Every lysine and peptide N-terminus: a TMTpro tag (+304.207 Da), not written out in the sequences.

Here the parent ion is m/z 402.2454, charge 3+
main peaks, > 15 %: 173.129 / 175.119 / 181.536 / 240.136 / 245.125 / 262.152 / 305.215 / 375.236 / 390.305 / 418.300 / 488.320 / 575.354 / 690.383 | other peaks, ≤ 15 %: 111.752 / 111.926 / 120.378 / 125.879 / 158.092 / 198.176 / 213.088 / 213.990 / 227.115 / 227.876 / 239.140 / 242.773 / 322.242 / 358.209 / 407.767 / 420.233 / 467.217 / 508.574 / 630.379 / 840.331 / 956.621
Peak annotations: 175.119: y1; 262.152: y2; 375.236: y3; 488.320: y4; 575.354: y5; 690.383: y6; 418.300: b1; 630.379: b3; 158.092: y1-NH3; 245.125: y2-NH3; 358.209: y3-NH3; 390.305: a1; 213.088: internal PD; 305.215: whole tag
Candidates:
- IPDSIISR - 0.99
Modified residues: only the fixed ones
Chemical formula: C47[13C]7H94N12[15N]2O16
Calculated mass: 1203.7148 Da
Mass error: -0.3 ppm
Cleavages seen: 7 of 7
Protein: Gephyrin (Gphn, Q8BUV3)

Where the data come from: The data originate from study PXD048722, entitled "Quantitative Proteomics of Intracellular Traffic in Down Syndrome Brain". The biological material was derived from Mus musculus. The study asks whether chronic fluoxetine treatment in young adulthood changes the synaptic proteome of the cerebral cortex in the Ts65Dn Down syndrome mouse model compared with euploid littermates. Male trisomic and euploid mice received fluoxetine or water from 28 to 88 days of age (4 per group), and synaptic fractions were compared by multiplexed quantitative proteomics. Sample conditions: strain: Ts65Dn x B6C3F1 offspring; material: cerebral cortex synaptic fraction; extract: Triton-insoluble synaptic fraction. Enzymatic digestion was performed using trypsin. Which instrument? Orbitrap Fusion.